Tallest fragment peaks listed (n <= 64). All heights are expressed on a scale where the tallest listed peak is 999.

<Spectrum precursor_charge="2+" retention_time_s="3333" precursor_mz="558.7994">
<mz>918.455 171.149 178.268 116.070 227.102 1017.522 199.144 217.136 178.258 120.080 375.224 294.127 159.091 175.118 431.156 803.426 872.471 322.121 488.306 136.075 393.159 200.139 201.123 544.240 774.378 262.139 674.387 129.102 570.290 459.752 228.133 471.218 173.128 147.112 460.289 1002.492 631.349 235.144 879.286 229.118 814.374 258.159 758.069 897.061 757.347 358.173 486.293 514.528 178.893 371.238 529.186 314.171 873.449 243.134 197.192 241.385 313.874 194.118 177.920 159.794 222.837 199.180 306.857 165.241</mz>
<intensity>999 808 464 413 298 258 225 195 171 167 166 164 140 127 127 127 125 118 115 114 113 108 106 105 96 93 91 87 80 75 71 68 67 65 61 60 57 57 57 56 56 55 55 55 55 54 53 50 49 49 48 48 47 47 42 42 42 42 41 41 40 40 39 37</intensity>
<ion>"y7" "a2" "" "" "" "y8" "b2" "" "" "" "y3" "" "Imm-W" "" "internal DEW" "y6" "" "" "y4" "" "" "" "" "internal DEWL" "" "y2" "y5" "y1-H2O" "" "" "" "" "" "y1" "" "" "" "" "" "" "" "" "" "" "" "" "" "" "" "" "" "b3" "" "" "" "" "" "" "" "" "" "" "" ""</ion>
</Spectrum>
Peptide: VVDEWLLDK (confidence 99%)
Modified residues: none
Calculated monoisotopic mass: 1115.5863 Da
Cleavages seen: 8 of 8
Neutral mass: 1115.584 Da
Stretches of unproven order: none

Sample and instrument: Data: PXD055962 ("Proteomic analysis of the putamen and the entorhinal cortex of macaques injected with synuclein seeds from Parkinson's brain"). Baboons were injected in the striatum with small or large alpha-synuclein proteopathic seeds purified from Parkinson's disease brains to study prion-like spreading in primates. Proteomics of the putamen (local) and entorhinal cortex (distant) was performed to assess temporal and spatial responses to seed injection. Experimental condition: organism: Papio (baboon). Proteins were proteolysed with trypsin. For these measurements the instrument was Orbitrap Fusion Lumos and fragmentation was done by HCD.